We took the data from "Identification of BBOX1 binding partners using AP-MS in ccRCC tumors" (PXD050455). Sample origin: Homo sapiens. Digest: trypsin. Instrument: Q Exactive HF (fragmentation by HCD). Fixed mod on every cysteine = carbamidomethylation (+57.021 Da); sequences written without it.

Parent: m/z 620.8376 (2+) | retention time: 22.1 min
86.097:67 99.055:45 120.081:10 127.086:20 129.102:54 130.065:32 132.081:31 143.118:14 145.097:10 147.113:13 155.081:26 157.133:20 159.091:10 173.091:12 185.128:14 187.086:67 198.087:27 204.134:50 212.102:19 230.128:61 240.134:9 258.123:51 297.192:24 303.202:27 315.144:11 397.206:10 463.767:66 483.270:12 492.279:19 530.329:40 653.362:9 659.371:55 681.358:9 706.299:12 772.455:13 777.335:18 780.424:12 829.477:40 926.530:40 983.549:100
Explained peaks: no ion series assigned
Candidate: not identified
Neutral mass: 1239.661 Da